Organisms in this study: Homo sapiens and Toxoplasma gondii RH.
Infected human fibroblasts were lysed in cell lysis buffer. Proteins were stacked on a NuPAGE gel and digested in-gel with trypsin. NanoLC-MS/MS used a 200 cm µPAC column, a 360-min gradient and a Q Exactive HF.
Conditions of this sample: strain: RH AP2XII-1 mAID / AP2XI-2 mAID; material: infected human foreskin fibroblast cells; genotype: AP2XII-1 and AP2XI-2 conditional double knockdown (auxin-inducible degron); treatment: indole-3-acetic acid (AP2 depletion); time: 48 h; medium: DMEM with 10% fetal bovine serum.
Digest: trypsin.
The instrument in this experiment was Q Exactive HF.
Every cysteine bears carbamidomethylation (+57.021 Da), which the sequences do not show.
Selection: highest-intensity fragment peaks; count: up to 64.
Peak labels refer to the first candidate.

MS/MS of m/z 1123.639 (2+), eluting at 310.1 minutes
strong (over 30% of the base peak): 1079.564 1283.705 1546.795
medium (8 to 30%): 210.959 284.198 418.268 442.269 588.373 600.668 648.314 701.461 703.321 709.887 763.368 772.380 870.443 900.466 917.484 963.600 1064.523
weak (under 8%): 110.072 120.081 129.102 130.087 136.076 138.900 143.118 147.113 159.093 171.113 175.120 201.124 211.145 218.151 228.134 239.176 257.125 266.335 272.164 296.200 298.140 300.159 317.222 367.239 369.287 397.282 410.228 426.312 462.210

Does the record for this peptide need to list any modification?
No, none.

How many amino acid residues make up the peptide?
Length: 21 residues.

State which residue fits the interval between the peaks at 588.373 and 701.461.
Gap of 113.088 observed, consistent with residue mass 113.084 for leucine or isoleucine (L/I).

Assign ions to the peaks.
y1 at 147.113; y2 at 218.151; y3 at 317.222; y4 at 418.268; y6 at 588.373; y7 at 701.461; y9 at 963.600; b2 at 171.113; b3 at 284.198; b4 at 397.282; b12 at 1283.705; y1-H2O at 129.102; y1-NH3 at 130.087; y2-NH3 at 201.124; a2 at 143.118; a4 at 369.287; int(LGE) at 300.159; imm(Y) at 136.076

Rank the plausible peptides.
LGLLGESEQKLDYVLGLTVAK [99%]

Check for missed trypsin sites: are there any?
Yes, 1: after K10.

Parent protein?
40S ribosomal protein S9, putative (BN1205_003310, B9PQU8, Toxoplasma gondii), residues 83 to 103.

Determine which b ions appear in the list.
b2, b3, b4 and b12.